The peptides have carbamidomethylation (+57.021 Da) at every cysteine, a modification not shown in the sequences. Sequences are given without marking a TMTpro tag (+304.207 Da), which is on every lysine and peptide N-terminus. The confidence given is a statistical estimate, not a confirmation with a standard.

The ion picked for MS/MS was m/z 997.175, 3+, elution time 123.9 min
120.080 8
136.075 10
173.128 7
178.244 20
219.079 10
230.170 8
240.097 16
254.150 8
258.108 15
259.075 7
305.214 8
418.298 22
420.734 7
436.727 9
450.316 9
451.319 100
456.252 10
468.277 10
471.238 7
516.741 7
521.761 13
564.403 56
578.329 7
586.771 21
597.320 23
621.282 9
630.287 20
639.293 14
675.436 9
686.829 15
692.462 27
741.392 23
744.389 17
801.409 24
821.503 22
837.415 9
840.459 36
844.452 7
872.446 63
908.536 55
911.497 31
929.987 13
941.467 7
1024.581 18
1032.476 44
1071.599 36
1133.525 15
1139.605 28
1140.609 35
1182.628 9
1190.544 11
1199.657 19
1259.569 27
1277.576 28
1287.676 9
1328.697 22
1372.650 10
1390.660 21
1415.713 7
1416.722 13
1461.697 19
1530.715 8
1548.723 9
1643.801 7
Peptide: YEFGACTGSLASLEQYSEQLK
P(correct): 0.99
Molecular formula: C120[13C]14H207N27[15N]4O43S | Theoretical neutral mass: 2988.5036 Da | Bond coverage: 20 of 20 | Source protein: D-glutamate cyclase, mitochondrial (DGLUCY, Q7Z3D6) | Protein positions: 95-115 | Taxon: Homo sapiens | Measured neutral mass: 2988.503 Da
Fragment ions:
- y1, 451.319
- y2, 564.403
- y3, 692.462
- y4, 821.503
- y5, 908.536
- y6, 1071.599
- y7, 1199.657
- y8, 1328.697
- b1, 468.277
- b2, 597.320
- b3, 744.389
- b4, 801.409
- b5, 872.446
- b6, 1032.476
- b7, 1133.525
- b8, 1190.544
- b9, 1277.576
- b10, 1390.660
- b11, 1461.697
- b12, 1548.723
- y3-NH3, 675.436
- y7-NH3, 1182.628
- b9-H2O, 1259.569
- b10-H2O, 1372.650
- b12-H2O, 1530.715
- b13-H2O, 1643.801
- a5, 844.452
- internal EQ-H2O, 240.097
- internal EQ, 258.108
- imm F, 120.080
- imm Y, 136.075
- whole tag, 305.214

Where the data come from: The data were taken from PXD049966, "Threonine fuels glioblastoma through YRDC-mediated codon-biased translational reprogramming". Species sampled: Homo sapiens. The study asks how threonine and the tRNA t6A-modifying enzyme YRDC support elevated translation in glioblastoma stem cells. Proteomes of patient-derived glioblastoma stem cells grown in control or threonine-altered medium were compared using multiplexed TMTpro labelling. Proteins were subjected to digestion with trypsin. The fragmentation method was HCD, and the measurements were made on Orbitrap Fusion Lumos.